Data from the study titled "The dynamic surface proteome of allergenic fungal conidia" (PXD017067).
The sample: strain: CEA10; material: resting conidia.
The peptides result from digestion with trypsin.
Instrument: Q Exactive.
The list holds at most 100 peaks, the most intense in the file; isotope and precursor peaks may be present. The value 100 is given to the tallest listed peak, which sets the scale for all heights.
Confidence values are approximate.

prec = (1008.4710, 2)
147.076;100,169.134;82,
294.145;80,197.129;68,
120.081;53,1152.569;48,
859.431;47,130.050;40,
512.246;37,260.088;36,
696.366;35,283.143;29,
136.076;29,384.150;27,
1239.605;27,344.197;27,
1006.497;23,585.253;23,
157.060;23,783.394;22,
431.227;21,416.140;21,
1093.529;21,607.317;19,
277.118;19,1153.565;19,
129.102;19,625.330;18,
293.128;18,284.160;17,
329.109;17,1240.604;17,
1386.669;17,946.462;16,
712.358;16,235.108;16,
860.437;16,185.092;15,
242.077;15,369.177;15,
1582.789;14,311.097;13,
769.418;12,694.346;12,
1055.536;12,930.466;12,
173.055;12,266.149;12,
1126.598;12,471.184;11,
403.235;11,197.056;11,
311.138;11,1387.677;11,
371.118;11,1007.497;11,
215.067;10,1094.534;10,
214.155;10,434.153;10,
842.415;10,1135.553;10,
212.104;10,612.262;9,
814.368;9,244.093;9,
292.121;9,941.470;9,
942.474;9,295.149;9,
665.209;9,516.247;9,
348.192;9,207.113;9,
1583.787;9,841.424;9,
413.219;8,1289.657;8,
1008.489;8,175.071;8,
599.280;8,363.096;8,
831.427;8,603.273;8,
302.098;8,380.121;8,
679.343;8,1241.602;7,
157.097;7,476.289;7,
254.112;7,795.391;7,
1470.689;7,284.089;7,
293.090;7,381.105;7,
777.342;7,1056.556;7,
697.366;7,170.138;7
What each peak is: y1 +Q (147.08) | y2 +F (294.15) | y6 (769.42) | y8 +GD (941.47) | y10 +PN (1152.57) | y11 +S (1239.61) | y12 +F (1386.67) | y14 +PV (1582.79) | b2 +GD (173.06) | b3 +S (260.09) | b5 +SS (434.15) | b8 +PVF (777.34) | y1-NH3 (130.05) | y2-NH3 (277.12) | b3-H2O (242.08) | b4-H2O (329.11) | b5-H2O (416.14) | b7-H2O (612.26) | b15-H2O (1470.69) | int SPV-H2O (266.15) | int SPV (284.16) | int PVF (344.20) | int LAY (348.19) | int PNGD (384.15) | int SPVF (431.23) | int KLAY (476.29) | int PNGDK (512.25) | int PNGDKL (625.33) | immonium F (120.08) | immonium Y (136.08) | y2 isotope (295.15) | y8 isotope (942.47) | y10 isotope (1153.57) | y11 isotope (1240.60) | y11 2nd isotope (1241.60) | y12 isotope (1387.68) | y14 isotope (1583.79)
Putative IDs:
1. GDSSSPVFSPNGDKLAYFQ - almost certain
Modified residues: none | Share of listed intensity explained: 48% | Bonds covered: 10 of 18 | Measured neutral mass: 2014.927 Da